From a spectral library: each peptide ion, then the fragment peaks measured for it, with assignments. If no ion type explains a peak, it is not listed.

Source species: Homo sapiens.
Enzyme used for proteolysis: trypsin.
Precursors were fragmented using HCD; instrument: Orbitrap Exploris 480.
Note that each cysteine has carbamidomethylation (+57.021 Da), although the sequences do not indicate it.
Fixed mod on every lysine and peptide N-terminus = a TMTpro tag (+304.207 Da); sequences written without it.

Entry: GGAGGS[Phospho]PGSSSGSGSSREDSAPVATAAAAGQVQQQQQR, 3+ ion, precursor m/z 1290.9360
112.087;1 immonium R-NH3
175.119;7 y1+
257.124;1 internal QQ
303.177;2 y2+
305.215;2 cleaved tag
362.236;4 b1+
419.257;4 b2+
431.236;2 y3+
462.300;3 a3+
490.294;6 b3+
547.316;4 b4+
559.293;3 y4+
604.337;5 b5+
673.359;42 b6-H3PO4+
687.353;4 y5+
798.390;1 y6-NH3+
815.412;5 y6+
827.439;1 b8-H3PO4+
914.480;5 y7+
932.422;11 b19-H3PO4++
975.935;3 b20-H3PO4++
981.411;4 b19++
1011.457;5 b21-H3PO4++
1042.543;2 y8+
1059.977;1 b22-H3PO4++
1060.451;2 b21++
1099.561;9 y9+
1109.519;3 b23-H3PO4++
1145.034;2 b24-H3PO4++
1170.597;8 y10+
1195.571;1 b25-H3PO4++
1199.093;1 y23++
1231.075;1 b26-H3PO4++
1231.585;3 b26-H3PO4++ M+1
1241.632;7 y11+
1258.285;39 precursor-H3PO4+++
1258.611;100 precursor-H3PO4+++ M+1
1266.598;2 b27-H3PO4++
1271.120;1 y25++
1271.620;3 y25++ M+1
1285.267;6 precursor-NH3+++
1302.115;2 b28-H3PO4++
1312.673;7 y12+
1314.646;1 y26++
1337.637;1 b29-H3PO4++
1343.150;2 y27++
1343.651;4 y27++ M+1
1383.712;4 y13+
1386.667;2 y28++
1430.182;3 y29++
1465.181;1 y30-NH3++
1473.703;2 y30++
1484.752;4 y14+
1541.730;4 y32-H2O++
1550.736;23 y32++
1555.792;4 y15+
1751.919;5 y17+
1909.984;9 y19+
Estimated probability: 90%
Other candidates: GGAGGSPGS[Phospho]SSGSGSSREDSAPVATAAAAGQVQQQQQR, 5%

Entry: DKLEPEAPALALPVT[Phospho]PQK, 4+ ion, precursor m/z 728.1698
305.214;39 cleaved tag
338.719;11 y3++
380.235;12 y4-H3PO4++
392.247;8 a1+
451.319;100 y1+
478.298;16 y6-H3PO4++
547.839;21 b4++
562.355;12 y2-NH3+
579.381;12 y2+
660.890;17 b6++
676.432;27 y3+
696.406;28 b7++
696.906;43 b7++ M+1
780.449;30 b9++
780.948;41 b9++ M+1
872.516;11 b11++
955.588;12 y6-H3PO4+
Estimated probability: 99%